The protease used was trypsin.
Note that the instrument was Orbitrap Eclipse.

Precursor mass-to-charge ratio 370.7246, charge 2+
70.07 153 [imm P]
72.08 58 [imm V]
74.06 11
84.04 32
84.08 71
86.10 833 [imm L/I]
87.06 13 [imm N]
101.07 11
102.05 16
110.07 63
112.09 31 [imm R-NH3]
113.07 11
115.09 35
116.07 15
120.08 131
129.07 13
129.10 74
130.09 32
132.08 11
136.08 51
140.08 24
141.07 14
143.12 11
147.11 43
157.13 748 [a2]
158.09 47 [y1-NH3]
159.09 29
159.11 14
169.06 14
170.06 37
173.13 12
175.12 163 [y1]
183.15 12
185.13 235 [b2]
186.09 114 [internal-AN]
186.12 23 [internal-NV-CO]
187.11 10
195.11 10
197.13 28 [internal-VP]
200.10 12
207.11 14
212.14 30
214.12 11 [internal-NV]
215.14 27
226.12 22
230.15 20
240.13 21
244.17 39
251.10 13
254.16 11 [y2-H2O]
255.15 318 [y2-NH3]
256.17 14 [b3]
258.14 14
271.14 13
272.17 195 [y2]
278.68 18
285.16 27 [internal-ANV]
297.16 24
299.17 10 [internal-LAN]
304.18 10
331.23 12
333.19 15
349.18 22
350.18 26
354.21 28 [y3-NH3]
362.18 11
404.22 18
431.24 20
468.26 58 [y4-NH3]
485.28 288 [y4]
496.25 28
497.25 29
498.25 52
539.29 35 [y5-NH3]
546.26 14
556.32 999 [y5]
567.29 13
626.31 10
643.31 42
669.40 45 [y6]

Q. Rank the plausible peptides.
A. {"ALANVPR": "98%"}

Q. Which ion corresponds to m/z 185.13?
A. It is b2 at m/z 185.13: the first 2 residues (AL), charge 1+.